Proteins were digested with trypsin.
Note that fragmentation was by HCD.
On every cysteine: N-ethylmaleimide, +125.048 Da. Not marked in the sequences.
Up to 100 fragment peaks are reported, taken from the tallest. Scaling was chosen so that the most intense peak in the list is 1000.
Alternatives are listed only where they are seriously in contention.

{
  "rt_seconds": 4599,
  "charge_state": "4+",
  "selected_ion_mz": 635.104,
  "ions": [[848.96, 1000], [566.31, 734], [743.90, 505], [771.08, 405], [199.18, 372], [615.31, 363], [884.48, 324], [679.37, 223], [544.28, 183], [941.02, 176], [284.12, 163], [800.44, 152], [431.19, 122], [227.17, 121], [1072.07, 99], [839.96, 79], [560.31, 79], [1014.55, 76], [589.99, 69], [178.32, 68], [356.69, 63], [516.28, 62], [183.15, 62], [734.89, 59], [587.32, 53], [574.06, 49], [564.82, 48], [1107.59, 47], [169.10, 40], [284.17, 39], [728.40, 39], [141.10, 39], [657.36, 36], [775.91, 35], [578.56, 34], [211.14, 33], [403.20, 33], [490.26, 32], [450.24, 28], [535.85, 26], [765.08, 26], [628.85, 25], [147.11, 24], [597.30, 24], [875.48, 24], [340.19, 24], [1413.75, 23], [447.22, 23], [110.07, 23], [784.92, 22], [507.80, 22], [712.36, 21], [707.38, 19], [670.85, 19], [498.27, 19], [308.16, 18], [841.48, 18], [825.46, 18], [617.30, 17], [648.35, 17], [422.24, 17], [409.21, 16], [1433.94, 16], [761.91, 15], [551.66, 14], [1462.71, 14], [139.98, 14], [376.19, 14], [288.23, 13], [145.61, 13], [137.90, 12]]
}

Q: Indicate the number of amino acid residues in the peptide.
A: Residue count: 23.

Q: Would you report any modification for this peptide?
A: Negative.

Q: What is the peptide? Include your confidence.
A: LIPADFLAPIETQNPIRGGLHHK
Confidence in the match: high, 99%
Alternatives: none

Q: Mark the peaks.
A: y15²⁺ 848.96; y15³⁺ 566.31; y13²⁺ 743.90; y21³⁺ 771.08; a2 199.18; int PADFLA 615.31; y16²⁺ 884.48; y12²⁺ 679.37; int PADFL 544.28; y17²⁺ 941.02; int PAD 284.12; y14²⁺ 800.44; int PADF 431.19; b2 227.17; y19²⁺ 1072.07; y15-H2O²⁺ 839.96; y18²⁺ 1014.55; y16³⁺ 589.99; int IP-CO 183.15; y13-H2O²⁺ 734.89; y10²⁺ 564.82; y20²⁺ 1107.59; int PA 169.10; y2 284.17; int PA-CO 141.10; b6 657.36; y21⁴⁺ 578.56; int IP 211.14; y11²⁺ 628.85; y1 147.11; y16-H2O²⁺ 875.48; int PIE 340.19; int ADFL 447.22; imm(H) 110.07; y9²⁺ 507.80; b8 841.48; int DFL 376.19